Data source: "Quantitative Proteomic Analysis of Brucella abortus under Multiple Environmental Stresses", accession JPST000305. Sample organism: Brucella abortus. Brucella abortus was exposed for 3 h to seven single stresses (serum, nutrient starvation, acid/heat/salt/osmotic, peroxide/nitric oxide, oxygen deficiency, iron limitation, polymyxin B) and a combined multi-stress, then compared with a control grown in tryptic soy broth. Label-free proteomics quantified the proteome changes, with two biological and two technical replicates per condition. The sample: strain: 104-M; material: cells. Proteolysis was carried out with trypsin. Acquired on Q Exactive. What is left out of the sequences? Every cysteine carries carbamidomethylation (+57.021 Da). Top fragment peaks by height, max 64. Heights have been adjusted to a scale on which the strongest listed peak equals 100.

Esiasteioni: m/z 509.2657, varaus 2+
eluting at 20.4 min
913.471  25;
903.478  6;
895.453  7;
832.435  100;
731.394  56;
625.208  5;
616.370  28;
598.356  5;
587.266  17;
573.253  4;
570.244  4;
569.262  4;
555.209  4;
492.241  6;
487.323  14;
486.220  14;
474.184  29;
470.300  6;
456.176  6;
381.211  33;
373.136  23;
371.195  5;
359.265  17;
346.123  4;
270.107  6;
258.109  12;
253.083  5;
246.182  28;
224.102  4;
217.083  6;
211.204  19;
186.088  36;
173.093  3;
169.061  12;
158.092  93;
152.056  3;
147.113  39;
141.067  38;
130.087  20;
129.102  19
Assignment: NATDEQIVK
ID confidence: very high, 99%
Also possible: none in contention
Mods: none
Chemical formula: C42H72N12O17
Calculated monoisotopic mass: 1016.5138 Da
Error: +3.0 ppm
Matched intensity: 76%
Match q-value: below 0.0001
Taxon: Brucella abortus
Measured neutral mass: 1016.517 Da
Residues the ladder does not order: none
Ion assignments: 129.102 y1-H2O; 130.087 y1-NH3; 147.113 y1; 158.092 a2; 169.061 b2-NH3; 173.093 internal AT; 186.088 b2; 217.083 internal TD; 246.182 y2; 258.109 internal EQ; 270.107 b3-NH3; 346.123 internal TDE; 359.265 y3; 371.195 internal EQI; 373.136 internal DEQ; 470.300 y4-NH3; 474.184 internal TDEQ; 486.220 internal DEQI; 487.323 y4; 598.356 y5-H2O; 616.370 y5; 731.394 y6; 832.435 y7; 903.478 y8